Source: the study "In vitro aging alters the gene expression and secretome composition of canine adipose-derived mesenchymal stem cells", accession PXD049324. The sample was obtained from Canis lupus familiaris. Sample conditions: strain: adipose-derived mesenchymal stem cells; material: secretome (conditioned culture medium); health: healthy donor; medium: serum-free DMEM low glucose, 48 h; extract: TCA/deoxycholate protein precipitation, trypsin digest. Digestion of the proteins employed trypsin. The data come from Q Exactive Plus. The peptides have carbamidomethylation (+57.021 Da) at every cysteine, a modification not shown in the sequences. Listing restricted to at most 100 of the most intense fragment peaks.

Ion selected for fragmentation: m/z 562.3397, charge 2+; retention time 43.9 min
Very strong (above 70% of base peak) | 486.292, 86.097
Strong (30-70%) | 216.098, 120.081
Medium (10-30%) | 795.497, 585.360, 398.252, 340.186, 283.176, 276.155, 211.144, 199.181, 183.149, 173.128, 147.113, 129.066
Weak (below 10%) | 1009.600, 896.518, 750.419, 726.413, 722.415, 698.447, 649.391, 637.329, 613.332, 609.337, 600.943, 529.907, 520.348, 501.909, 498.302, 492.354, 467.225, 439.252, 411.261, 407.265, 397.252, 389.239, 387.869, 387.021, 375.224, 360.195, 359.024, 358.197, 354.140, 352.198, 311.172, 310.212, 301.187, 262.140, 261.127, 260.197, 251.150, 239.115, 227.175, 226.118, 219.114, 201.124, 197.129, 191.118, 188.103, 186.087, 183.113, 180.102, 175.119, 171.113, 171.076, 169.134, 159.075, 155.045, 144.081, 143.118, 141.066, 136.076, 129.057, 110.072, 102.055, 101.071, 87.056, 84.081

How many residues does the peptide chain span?
Peptide length = 11 residues.

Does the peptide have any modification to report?
Nope.

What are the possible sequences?
GASLPIVPLEK
Chance of being right: 99%

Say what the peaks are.
86.10 immonium L/I; 486.29 y(4); 216.10 b(3); 795.50 y(7); 211.14 internal LP; 183.15 internal LP-CO; 398.25 y(7)²⁺; 129.07 b(2); 340.19 internal PLE; 585.36 y(5); 147.11 y(1); 276.16 y(2); 173.13 internal SL-CO; 310.21 internal PIV; 101.07 a(2); 311.17 b(4)-H2O; 84.08 immonium K-NH3; 197.13 internal VP; 698.45 y(6); 649.39 internal PIVPLE; 389.24 y(3); 102.06 immonium E; 407.27 internal PIVP; 520.35 internal PIVPL; 439.25 internal VPLE; 183.11 internal SL-H2O; 169.13 internal VP-CO; 141.07 internal AS-H2O; 188.10 a(3); 201.12 internal SL; 159.08 internal AS; 411.26 internal SLPI

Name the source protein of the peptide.
Complement C1s subcomponent (C1S, A0A8I3PUL5), residues 591 to 601; number of other genes with the same peptide: 1.

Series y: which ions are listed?
y1, y2, y3, y4, y5, y6 and y7.

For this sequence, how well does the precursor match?
Theory gives m/z 562.3397; the error is then 0.0 ppm.